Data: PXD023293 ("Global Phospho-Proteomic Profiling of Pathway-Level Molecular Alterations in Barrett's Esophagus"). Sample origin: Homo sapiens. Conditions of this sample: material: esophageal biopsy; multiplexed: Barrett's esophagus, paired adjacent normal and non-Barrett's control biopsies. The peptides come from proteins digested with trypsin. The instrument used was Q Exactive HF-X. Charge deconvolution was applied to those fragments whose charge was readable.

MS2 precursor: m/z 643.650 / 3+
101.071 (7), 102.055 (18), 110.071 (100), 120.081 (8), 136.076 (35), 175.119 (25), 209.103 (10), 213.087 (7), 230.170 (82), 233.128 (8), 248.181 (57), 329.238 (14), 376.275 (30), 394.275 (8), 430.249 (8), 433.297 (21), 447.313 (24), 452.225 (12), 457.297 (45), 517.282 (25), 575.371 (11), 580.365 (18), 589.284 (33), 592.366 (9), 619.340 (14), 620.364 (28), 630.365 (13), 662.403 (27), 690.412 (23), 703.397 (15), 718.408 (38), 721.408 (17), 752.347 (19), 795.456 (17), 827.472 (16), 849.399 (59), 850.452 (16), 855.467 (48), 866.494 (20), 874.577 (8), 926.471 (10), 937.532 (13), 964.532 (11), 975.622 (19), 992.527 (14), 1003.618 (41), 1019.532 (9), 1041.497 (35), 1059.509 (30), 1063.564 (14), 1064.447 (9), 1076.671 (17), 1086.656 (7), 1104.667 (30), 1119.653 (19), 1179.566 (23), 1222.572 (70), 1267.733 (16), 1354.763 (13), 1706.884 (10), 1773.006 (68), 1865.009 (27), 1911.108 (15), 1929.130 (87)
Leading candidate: [TMT6plex]-VQYTETEPYHNYR (confident)
Mods: a TMT 6/10/11-plex tag on the N-terminus | Calculated monoisotopic mass: 1927.9267 Da | Intensity explained: 33% | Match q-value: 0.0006 | Taxon: Homo sapiens | Measured neutral mass: 1927.928 Da
Peak labels: 101.071: imm. Q, 102.055: imm. E, 110.071: imm. H, 136.076: imm. Y, 175.119: y1, 230.170: cleaved tag, 329.238: b1, 452.225: y3, 457.297: b2, 589.284: y4, 592.366: a3, 620.364: b3, 703.397: b4-H2O, 721.408: b4, 752.347: y5, 849.399: y6, 850.452: b5